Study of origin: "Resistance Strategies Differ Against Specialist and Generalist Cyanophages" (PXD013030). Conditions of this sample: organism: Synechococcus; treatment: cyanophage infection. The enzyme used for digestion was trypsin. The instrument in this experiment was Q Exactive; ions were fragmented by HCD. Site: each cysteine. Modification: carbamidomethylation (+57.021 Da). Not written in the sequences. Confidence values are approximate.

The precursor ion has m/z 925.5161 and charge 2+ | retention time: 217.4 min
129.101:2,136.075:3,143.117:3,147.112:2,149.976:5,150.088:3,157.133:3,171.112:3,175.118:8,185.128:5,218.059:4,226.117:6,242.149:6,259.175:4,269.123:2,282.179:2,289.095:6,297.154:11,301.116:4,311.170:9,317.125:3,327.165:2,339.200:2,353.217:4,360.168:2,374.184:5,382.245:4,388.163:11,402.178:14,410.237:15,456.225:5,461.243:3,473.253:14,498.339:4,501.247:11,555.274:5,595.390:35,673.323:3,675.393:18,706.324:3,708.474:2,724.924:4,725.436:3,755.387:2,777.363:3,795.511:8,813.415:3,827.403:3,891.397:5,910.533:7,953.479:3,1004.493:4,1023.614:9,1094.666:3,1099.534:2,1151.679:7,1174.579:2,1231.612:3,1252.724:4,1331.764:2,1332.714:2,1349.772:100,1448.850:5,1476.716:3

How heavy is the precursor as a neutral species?
In daltons, 1849.018, from (m/z − 1.00728) × 2.

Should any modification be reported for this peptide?
No, none to report.

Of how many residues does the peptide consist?
Its length is 18 residues.

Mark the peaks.
157.133 (a2) | 175.118 (y1) | 185.128 (b2) | 218.059 (internal GC) | 242.149 (b3) | 289.095 (internal AGC) | 317.125 (internal GCV) | 327.165 (internal PTGA) | 374.184 (a4) | 388.163 (internal AGCV) | 402.178 (b4) | 473.253 (a5) | 498.339 (y4) | 501.247 (b5) | 555.274 (internal PTGALD) | 595.390 (y5) | 675.393 (y13^2+) | 708.474 (y6) | 724.924 (y14^2+) | 795.511 (y7) | 827.403 (b9) | 910.533 (y8) | 1023.614 (y9) | 1151.679 (y11) | 1252.724 (y12) | 1331.764 (y13-H2O) | 1349.772 (y13) | 1448.850 (y14)

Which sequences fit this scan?
1) LAGCVPTGALDSLPPLLR - confident, 99%

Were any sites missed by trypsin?
Count: 0.

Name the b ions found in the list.
b2, b3, b4, b5 and b9.

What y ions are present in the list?
y1, y4, y5, y6, y7, y8, y9, y11, y12, y13 and y14.